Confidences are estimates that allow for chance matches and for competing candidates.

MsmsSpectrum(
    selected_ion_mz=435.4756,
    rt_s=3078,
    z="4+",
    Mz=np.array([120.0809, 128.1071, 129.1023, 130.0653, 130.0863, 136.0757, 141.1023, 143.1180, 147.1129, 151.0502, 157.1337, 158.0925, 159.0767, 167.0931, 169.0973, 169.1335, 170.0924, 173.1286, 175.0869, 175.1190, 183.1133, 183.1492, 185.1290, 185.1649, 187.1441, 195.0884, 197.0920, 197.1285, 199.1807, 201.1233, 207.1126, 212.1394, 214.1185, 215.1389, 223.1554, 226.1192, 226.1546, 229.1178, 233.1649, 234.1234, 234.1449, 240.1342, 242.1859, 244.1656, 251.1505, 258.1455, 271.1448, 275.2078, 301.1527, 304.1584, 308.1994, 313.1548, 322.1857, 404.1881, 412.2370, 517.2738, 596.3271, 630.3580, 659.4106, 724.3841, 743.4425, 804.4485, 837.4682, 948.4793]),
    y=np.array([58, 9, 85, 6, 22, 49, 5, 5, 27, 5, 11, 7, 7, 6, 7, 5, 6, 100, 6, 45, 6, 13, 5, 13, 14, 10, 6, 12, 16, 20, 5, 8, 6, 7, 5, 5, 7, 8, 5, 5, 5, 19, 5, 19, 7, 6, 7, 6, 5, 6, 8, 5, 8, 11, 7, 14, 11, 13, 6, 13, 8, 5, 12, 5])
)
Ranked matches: {"SIVNMYGHLQGHVQR": "90%"}
PTMs: none
Calculated mass: 1737.8733 Da
Mass error: -0.0 ppm
Matched intensity: 31%
Protein: Cytoplasmic filament protein A (cfpA, Q73PF7)
Protein positions: 143-157
Species: Treponema denticola
Precursor neutral mass: 1737.873 Da
Annotation: 136.0757 immonium Y, 158.0925 y1-17, 173.1286 a2, 175.1190 y1, 183.1133 b2-18, 201.1233 b2, 596.3271 y5, 724.3841 y6, 837.4682 y7

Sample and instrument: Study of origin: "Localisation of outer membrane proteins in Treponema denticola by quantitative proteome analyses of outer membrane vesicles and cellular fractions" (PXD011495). Organism: Treponema denticola ATCC 35405. Recorded for this sample: strain: ATCC 35405. Proteolytic enzyme: trypsin. The mass spectrometer was Q Exactive.